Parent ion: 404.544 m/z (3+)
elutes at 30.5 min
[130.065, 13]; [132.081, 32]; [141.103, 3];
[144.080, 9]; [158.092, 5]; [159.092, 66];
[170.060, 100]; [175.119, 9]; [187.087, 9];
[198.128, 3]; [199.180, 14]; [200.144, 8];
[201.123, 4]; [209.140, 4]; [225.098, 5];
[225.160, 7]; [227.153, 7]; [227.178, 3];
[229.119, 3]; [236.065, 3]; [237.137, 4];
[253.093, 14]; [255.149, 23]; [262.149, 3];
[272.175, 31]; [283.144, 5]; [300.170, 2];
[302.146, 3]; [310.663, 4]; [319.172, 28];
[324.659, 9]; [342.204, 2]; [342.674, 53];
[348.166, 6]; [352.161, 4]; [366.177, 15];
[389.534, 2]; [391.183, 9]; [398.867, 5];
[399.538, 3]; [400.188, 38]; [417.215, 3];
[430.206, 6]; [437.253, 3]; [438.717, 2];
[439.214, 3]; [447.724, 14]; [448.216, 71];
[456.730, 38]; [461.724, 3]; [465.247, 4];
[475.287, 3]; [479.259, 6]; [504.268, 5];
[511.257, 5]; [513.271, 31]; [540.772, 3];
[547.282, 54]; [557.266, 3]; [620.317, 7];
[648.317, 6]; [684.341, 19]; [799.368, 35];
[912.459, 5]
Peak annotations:
ion	m/z
y1 +R	175.119
y2 +S	262.149
y3 +G	319.172
y4 +E	448.216
y5 +V	547.282
y6 +H	684.341
y6++	342.674
y7 +D	799.368
y7++	400.188
y8 +L	912.459
y8++	456.730
y9++ +I	513.271
b2 +WI	300.170
y1-NH3	158.092
y3-NH3	302.146
y4-H2O	430.206
y7-H2O++	391.183
y8-H2O++	447.724
y9-H2O++	504.268
a2	272.175
p-NH3+++	398.867
LD-CO internal	201.123
DH-CO internal	225.098
LD internal	229.119
DH internal	253.093
ILD internal	342.204
DHV internal	352.161
LDH internal	366.177
LDHV internal	465.247
ILDH internal	479.259
imm. W	159.092
Sequence: WILDHVEGSR (almost certain)
PTMs: none
Chemical formula: C54H82N16O16
Intensity explained: 65%
Cleavages seen: 9 of 9
Source protein: Glycerol kinase (glpK, P0A6F4)
Organism: Escherichia coli
Measured neutral mass: 1210.610 Da
Order taken from the database: none

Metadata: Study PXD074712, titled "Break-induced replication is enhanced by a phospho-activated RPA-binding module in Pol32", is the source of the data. The study's record names Escherichia coli and Saccharomyces cerevisiae. Trx-Pol32 RBM kinase reactions were reduced with TCEP, alkylated with iodoacetamide, desalted, digested with trypsin, cleaned up on C18, with optional TiO2 phosphopeptide enrichment. nanoLC on PepMap Neo C18, Orbitrap Exploris 480 with FAIMS, DDA HCD. Recorded for this sample: material: recombinant Trx-Pol32 RBM (aa 248-264) fusion protein expressed in E. coli; treatment: in vitro kinase reaction with TAP-tagged Cdc7. Protein cleavage by trypsin. Fragmentation: HCD; instrument: Orbitrap Exploris 480.